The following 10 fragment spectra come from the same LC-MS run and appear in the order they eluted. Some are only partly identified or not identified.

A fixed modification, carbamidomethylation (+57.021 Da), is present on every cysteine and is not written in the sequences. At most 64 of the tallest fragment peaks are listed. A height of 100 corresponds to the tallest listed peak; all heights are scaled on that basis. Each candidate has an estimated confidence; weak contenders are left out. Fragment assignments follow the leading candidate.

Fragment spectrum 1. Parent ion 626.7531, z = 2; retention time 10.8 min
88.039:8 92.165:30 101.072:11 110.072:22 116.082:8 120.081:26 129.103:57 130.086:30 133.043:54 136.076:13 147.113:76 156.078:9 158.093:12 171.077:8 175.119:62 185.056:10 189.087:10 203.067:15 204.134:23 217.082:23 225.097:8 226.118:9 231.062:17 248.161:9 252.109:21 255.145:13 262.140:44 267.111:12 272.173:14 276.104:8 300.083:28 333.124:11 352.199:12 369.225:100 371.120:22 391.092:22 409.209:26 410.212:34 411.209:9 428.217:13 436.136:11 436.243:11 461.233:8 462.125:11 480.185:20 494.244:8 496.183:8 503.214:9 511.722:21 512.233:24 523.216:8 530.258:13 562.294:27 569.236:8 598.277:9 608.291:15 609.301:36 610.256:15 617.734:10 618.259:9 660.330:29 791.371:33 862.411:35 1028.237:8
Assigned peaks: 147.113 = y1 +K; 248.161 = y2 +T; 436.243 = y4 +TS; 660.330 = y6 +SH; 791.371 = y7 +M; 862.411 = y8 +A; 511.722 = y9²⁺ +C; 569.236 = y10²⁺ +D; 231.062 = b2 +DD; 391.092 = b3 +C; 462.125 = b4 +A; 129.103 = y1-H2O; 130.086 = y1-NH3; 503.214 = y9-NH3²⁺; 88.039 = a1; 203.067 = a2; 110.072 = imm H; 133.043 = imm C(cam)
Top hit: DDCAMSHTSTK (confidence 0.99)
Monoisotopic mass: 1251.4860 Da; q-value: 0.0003; Protein: Disks large-associated protein 2 (Dlgap2, Q8BJ42); Order taken from the database: S6-H7, T8-S9

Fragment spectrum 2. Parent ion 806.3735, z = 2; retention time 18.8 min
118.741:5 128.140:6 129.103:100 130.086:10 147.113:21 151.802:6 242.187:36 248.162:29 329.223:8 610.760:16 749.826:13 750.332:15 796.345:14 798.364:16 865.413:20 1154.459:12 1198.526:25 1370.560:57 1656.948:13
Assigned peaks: 147.113 = y1 +K; 248.162 = y2 +T; 865.413 = y7; 1370.560 = y11; 749.826 = y12²⁺ +K; 242.187 = b2 +LK; 329.223 = b3 +S; 129.103 = y1-H2O; 130.086 = y1-NH3; 750.332 = y12²⁺ 13C
Top hit: LKSECESQECITK (confidence 0.99)
Monoisotopic mass: 1610.7280 Da; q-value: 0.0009; Protein: LanC-like protein 2 (Lancl2, Q9JJK2); Order taken from the database: E4-E6, S7-I11

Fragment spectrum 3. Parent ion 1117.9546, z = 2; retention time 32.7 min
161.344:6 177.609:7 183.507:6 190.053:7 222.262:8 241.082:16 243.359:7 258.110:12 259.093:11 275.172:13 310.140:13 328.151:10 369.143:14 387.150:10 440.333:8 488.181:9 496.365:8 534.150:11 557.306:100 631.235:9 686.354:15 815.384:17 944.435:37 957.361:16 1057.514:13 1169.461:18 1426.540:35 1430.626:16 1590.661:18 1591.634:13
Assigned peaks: 275.172 = y3 +GAK; 557.306 = y6 +PGQ; 686.354 = y7 +E; 815.384 = y8 +E; 944.435 = y9 +E; 1057.514 = y10 +L; 1430.626 = y13 +DEE; 1590.661 = y14 +C; 259.093 = b2 +EE; 387.150 = b3 +Q; 241.082 = b2-H2O; 369.143 = b3-H2O; 258.110 = EQ internal; 534.150 = EECD internal
Top hit: EEQEECDEELEEEPGQGAK (confidence 0.99)
Monoisotopic mass: 2233.8805 Da; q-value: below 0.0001; Protein: Band 4.1-like protein 2 (Epb41l2, O70318); Order taken from the database: D7-E9, P14-Q16, G17-K19

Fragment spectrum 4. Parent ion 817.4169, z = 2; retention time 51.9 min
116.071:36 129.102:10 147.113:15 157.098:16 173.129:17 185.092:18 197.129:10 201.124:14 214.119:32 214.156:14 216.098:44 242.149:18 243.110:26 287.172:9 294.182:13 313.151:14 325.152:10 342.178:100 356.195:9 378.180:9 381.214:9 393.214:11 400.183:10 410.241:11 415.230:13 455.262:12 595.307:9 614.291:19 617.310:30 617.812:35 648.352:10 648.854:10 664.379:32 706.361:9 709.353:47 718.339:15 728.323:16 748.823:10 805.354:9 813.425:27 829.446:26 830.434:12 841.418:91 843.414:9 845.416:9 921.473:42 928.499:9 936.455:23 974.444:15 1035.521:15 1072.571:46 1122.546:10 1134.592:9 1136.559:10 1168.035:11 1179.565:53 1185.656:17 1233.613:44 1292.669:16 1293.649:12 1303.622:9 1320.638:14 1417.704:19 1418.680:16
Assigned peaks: 147.113 = y1 +K; 378.180 = y3 +AC; 706.361 = y6 +SLQ; 936.455 = y8 +TE; 1035.521 = y9 +V; 1122.546 = y10 +S; 1179.565 = y11 +G; 1292.669 = y12 +I; 214.119 = b2 +VN; 342.178 = b3 +Q; 455.262 = b4 +I; 129.102 = y1-H2O; 325.152 = b3-NH3; 356.195 = NQI internal
Top hit: VNQIGSVTESLQACK (confidence 0.65); alternatively VNQIGSVTESIQACK (confidence 0.35)
The I/L forms fit the peaks equally well.

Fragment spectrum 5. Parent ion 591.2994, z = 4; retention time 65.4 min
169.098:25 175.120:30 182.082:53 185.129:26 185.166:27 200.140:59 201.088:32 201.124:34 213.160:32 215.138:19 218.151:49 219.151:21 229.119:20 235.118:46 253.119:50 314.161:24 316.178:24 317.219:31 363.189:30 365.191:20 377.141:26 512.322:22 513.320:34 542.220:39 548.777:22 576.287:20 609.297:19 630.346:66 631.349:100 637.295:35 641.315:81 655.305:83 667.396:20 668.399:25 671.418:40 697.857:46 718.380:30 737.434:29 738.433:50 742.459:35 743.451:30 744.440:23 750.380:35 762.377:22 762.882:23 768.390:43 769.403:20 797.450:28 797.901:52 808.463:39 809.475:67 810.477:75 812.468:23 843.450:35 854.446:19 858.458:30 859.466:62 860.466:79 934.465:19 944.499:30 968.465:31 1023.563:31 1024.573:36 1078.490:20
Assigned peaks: 218.151 = y2 +AK; 317.219 = y3 +V; 548.777 = y10²⁺; 641.315 = y12²⁺ +GQ; 697.857 = y13²⁺ +I; 762.377 = y14²⁺ +E; 797.901 = y15²⁺ +A; 854.446 = y16²⁺ +I; 235.118 = b2 +HP; 542.220 = b4 +CF; 655.305 = b5 +I; 768.390 = b6 +I; 968.465 = b8 +AE; 200.140 = y2-H2O; 201.124 = y2-NH3; 377.141 = b3-H2O; 637.295 = b5-H2O; 750.380 = b6-H2O; 762.882 = y14²⁺ 13C
Top hit: HPCFIIAEIGQNHQGDIDVAK (confidence 0.99)
Monoisotopic mass: 2361.1536 Da; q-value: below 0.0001; Protein: N-acetylneuraminate-9-phosphate synthase (Nans, Q99J77); Order taken from the database: H1-P2, C3-F4, G10-Q11, N12-D18, A20-K21

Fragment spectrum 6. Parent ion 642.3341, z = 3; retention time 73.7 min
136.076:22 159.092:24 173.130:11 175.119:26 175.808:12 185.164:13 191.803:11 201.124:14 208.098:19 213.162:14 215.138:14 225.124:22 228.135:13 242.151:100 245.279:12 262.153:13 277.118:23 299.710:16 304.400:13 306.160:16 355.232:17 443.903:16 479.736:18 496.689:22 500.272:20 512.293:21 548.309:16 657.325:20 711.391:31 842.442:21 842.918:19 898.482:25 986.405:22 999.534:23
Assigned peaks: 175.119 = y1 +R; 262.153 = y2 +S; 512.293 = y4 +HL; 711.391 = y6 +QA; 657.325 = y11²⁺; 842.442 = y14²⁺ +LQE; 242.151 = b2 +LQ; 355.232 = b3 +L; 225.124 = b2-NH3; 173.130 = LS-CO internal; 201.124 = LS internal; 159.092 = imm W
Top hit: LQLQELSDTWQAHLSR (confidence 0.90)
Monoisotopic mass: 1923.9803 Da; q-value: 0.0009; Protein: Ecotropic viral integration site 5 like (Evi5l, H3BKQ3); Order taken from the database: L1-Q2, Q4-E5, L6-W10, Q11-A12, H13-L14

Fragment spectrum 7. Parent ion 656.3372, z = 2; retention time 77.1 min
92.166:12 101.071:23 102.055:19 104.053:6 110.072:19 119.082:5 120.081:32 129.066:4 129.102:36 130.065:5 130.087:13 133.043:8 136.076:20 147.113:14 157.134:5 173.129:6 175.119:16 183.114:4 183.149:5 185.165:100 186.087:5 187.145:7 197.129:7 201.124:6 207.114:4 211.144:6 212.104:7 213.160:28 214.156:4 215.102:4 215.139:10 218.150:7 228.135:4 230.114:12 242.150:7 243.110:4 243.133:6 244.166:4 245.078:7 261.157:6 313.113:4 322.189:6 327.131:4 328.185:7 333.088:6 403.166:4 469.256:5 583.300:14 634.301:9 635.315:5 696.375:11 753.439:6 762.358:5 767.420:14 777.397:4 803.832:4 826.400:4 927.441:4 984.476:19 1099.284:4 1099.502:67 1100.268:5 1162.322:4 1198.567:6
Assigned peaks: 175.119 = y1 +R; 322.189 = y2 +F; 469.256 = y3 +F; 583.300 = y4 +N; 767.420 = y6 +AL; 984.476 = y8 +GC; 213.160 = b2 +LV; 185.165 = a2; 120.081 = imm F; 133.043 = imm C(cam)
Top hit: LVNGCALNFFR at M+1 (confidence 0.80)

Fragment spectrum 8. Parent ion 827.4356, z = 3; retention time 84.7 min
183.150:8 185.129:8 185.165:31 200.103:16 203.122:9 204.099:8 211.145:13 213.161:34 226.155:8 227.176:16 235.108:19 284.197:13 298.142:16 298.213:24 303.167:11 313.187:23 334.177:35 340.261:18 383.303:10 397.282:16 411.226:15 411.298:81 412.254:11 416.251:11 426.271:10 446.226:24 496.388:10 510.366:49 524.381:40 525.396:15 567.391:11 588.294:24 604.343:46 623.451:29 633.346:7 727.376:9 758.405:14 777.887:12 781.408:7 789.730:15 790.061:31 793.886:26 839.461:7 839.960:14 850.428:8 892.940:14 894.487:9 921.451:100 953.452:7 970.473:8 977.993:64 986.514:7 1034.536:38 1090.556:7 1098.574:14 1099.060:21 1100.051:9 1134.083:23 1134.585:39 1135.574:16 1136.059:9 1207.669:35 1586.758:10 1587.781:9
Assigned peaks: 446.226 = y4; 953.452 = y8; 1586.758 = y14; 793.886 = y14²⁺; 850.428 = y15²⁺ +L; 1100.051 = y19²⁺; 1135.574 = y20²⁺ +A; 789.730 = y21³⁺ +P; 211.145 = b2 +LP; 411.226 = b4 +AE; 781.408 = b7 +LQE; 894.487 = b8 +L; 970.473 = y17-NH3²⁺; 183.150 = a2; 790.061 = y21³⁺ 13C
Top hit: LPAELQELPGLTHQYWSAPSDK (confidence 0.90)
Monoisotopic mass: 2479.2383 Da; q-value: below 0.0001; Protein: DNA repair nuclease/redox regulator APEX1 (Apex1, P28352); Order taken from the database: L5-E7, P9-Q14, Y15-A18, P19-K22

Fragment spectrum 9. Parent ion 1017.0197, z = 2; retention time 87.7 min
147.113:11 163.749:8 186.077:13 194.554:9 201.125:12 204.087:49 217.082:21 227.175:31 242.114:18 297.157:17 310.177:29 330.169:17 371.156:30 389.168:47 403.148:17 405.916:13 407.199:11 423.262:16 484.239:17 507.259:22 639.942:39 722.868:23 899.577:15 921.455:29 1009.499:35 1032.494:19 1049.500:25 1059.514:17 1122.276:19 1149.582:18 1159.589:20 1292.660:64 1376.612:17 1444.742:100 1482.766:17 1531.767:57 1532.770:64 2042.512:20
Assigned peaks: 147.113 = y1 +K; 310.177 = y2 +Y; 423.262 = y3 +L; 921.455 = y7; 1049.500 = y8 +Q; 1444.742 = y12; 722.868 = y12²⁺; 1531.767 = y13 +S; 389.168 = b4; 1032.494 = y8-NH3; 242.114 = b3-H2O; 371.156 = b4-H2O; 484.239 = b5-H2O; 201.125 = IS internal; 217.082 = SE internal; 297.157 = PAQ internal; 330.169 = SEI internal; 1532.770 = y13 13C
Top hit: ATSEISPAQVQGYFMLYK (confidence 0.90)
Monoisotopic mass: 2031.9976 Da; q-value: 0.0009; Protein: Mitochondrial chaperone BCS1 (Bcs1l, Q9CZP5); Order taken from the database: A1-E4, P7-V10, G12-M15

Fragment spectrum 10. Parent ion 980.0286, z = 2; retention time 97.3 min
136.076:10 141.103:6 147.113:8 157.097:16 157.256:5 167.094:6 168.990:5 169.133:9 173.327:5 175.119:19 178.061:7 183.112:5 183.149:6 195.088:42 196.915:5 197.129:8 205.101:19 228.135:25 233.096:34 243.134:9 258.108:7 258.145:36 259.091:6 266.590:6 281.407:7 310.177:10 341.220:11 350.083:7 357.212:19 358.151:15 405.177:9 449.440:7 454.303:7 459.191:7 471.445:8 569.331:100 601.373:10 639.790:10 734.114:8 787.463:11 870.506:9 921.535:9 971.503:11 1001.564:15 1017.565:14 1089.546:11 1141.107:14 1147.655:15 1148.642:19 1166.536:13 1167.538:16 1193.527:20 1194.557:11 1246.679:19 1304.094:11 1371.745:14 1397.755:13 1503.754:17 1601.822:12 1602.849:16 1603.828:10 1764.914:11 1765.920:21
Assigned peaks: 147.113 = y1 +K; 569.331 = y5; 870.506 = y8 +STL; 1017.565 = y9 +F; 1503.754 = y13; 1602.849 = y14 +V; 258.145 = b3 +SGL; 357.212 = b4 +V; 1089.546 = b10; 971.503 = precursor-NH3²⁺
Top hit: SGLVVEEDLFSTLPPEVK (confidence 0.90)
Monoisotopic mass: 1958.0248 Da; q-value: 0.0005; Protein: Volume-regulated anion channel subunit LRRC8A (Lrrc8a, Q80WG5); Order taken from the database: S1-L3, E6-L9, S11-L13, P14-V17

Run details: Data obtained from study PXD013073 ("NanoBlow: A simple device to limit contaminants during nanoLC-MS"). Taxonomy: Mus musculus. Experimental condition: material: brain tryptic digest; dose: 100 ng peptide injected. The digesting enzyme was trypsin. Instrument and fragmentation method: Q Exactive, HCD.